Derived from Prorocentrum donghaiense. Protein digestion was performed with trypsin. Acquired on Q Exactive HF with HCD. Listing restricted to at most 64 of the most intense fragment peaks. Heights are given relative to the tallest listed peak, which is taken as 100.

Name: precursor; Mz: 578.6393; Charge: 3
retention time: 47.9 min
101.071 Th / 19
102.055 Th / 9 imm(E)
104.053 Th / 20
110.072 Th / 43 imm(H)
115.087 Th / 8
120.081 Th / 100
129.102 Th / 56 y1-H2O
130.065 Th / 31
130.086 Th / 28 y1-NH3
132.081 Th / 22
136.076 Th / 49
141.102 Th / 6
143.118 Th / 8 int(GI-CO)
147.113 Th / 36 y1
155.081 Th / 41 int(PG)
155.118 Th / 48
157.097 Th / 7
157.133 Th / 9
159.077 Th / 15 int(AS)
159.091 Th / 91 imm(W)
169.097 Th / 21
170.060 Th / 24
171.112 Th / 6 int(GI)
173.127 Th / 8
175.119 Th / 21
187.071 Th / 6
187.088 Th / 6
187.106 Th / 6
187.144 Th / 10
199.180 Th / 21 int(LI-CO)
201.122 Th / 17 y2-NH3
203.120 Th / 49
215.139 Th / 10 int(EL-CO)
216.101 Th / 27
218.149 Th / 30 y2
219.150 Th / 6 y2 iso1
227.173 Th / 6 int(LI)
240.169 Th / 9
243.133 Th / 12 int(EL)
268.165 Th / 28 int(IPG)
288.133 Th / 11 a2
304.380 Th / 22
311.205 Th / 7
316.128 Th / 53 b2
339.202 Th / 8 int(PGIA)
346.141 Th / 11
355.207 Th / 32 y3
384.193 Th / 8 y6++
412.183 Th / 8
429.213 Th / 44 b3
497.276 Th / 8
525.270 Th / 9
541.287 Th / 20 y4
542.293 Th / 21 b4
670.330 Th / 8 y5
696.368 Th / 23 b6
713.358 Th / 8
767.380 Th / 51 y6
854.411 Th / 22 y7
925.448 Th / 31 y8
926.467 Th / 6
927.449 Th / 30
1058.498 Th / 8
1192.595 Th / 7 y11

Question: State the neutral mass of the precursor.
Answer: 1732.896 Da = 3 × (m/z − 1.00728).

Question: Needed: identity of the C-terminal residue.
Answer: K (lysine).

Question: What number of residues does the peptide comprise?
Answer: Peptide length = 15 residues.

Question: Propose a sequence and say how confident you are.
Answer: WELIPGIASPEWHAK - near certain